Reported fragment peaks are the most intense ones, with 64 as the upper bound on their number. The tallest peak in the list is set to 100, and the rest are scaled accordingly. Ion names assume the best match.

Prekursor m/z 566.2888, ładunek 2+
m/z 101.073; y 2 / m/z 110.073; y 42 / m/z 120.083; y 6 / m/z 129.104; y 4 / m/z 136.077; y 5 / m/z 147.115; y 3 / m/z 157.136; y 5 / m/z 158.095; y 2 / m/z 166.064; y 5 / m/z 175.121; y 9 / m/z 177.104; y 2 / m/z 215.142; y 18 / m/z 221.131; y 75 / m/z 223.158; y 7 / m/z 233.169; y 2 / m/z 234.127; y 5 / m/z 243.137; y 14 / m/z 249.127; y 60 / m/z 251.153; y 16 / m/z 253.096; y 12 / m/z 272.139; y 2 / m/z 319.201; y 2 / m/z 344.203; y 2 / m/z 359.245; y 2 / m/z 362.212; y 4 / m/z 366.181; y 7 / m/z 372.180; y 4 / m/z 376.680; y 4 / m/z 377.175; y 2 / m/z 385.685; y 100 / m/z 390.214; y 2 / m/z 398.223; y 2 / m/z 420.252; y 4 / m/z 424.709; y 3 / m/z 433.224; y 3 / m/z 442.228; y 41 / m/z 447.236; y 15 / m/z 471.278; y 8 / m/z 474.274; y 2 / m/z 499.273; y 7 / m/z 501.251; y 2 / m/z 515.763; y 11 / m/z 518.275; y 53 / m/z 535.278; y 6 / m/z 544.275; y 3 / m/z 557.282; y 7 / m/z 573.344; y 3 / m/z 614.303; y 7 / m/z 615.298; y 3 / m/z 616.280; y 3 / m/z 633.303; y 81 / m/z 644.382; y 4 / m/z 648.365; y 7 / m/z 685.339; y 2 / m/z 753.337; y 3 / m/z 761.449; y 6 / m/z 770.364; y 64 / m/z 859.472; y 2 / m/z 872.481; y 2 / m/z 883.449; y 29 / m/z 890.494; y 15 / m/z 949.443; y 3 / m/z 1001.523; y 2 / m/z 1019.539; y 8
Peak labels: {"175.121": "y1 +R", "390.214": "y3 +TN", "447.236": "y4 +G", "518.275": "y5 +A", "633.303": "y6 +D", "770.364": "y7 +H", "385.685": "y7 2+", "883.449": "y8 +L", "442.228": "y8 2+", "515.763": "y9 2+ +F", "249.127": "b2 +TF", "362.212": "b3 +L", "499.273": "b4 +H", "614.303": "b5 +D", "685.339": "b6 +A", "158.095": "y1-NH3", "272.139": "y2-NH3", "501.251": "y5-NH3", "615.298": "y6-H2O", "616.280": "y6-NH3", "753.337": "y7-NH3", "376.680": "y7-H2O 2+", "377.175": "y7-NH3 2+", "433.224": "y8-H2O 2+", "344.203": "b3-H2O", "221.131": "a2", "471.278": "a4", "557.282": "p-H2O 2+", "223.158": "int LH-CO", "251.153": "int LH", "253.096": "int HD", "366.181": "int LHD", "398.223": "int FLH", "110.073": "H immonium", "120.083": "F immonium"}
Matches: {"TFLHDAGTNR": "99%"}
PTMs: none
Molecular formula: C48H74N16O16
Precursor error: +14.3 ppm
Share of listed intensity explained: 83%
Observed mass: 1130.563 Da
Termini: one end was not made by the enzyme
Residues the ladder does not order: T8-N9

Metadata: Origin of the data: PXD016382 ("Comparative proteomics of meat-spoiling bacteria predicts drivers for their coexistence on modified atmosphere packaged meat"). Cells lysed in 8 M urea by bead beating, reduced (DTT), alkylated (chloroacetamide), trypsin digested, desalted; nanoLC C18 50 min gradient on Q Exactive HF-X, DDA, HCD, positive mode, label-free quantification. enzyme=trypsin. Fragmentation by HCD; spectra measured on Q Exactive HF-X.